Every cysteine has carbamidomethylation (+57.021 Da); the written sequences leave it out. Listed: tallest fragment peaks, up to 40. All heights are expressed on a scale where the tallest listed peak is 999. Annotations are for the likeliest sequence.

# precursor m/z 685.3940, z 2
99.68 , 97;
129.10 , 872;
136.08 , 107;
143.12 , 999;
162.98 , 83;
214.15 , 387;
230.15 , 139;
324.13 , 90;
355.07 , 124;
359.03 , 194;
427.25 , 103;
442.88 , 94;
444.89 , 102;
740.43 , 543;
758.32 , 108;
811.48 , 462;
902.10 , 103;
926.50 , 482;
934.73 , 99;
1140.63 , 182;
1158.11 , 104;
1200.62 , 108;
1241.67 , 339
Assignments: 740.43 (y6), 811.48 (y7), 926.50 (y8), 1140.63 (y10), 1241.67 (y11), 230.15 (b2), 427.25 (b4-NH3)
Putative IDs:
1. KTTIDAPNLQLR | 90%
Elemental formula: C59H104N18O19
Calculated mass: 1368.7725 Da
Mass error: +0.7 ppm
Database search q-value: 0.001
Measured neutral mass: 1368.773 Da
Residues the ladder does not order: T3-I4, P7-R12

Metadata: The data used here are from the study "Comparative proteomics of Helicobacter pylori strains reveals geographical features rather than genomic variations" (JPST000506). The sample: organism: Helicobacter pylori. Digested with trypsin.